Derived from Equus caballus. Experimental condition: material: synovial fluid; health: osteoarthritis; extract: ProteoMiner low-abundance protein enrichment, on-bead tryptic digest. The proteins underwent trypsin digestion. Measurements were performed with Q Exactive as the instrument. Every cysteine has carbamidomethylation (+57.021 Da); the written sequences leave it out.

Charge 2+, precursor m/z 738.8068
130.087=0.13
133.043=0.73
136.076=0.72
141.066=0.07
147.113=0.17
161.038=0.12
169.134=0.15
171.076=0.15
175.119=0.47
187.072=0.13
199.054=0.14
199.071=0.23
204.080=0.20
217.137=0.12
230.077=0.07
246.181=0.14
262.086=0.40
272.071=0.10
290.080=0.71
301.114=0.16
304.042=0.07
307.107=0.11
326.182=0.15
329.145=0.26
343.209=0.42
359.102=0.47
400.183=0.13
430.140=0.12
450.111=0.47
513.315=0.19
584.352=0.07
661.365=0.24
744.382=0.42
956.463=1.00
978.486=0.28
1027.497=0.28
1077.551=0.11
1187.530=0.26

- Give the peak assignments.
  956.463 = y9; 133.043 = a1; 290.080 = b2; 175.119 = y1; 450.111 = b3; 343.209 = y3; 744.382 = y7; 262.086 = a2; 1027.497 = y10; 1187.530 = y11; 513.315 = y5; 326.182 = y3-NH3; 272.071 = b2-H2O; 584.352 = y6

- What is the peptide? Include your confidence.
  CECAPDCAGLPAR
Probability correct: 99%
Lower-ranked matches: none

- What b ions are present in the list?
  b2 and b3.

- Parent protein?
  Follistatin-related protein 3 (FSTL3, A0A9L0SDE2), residues 119 to 131.

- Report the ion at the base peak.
  The identity of the m/z 956.463 peak is y9: the last 9 residues (PDCAGLPAR), charge 1+.

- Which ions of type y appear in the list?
  y1, y3, y5, y6, y7, y9, y10 and y11.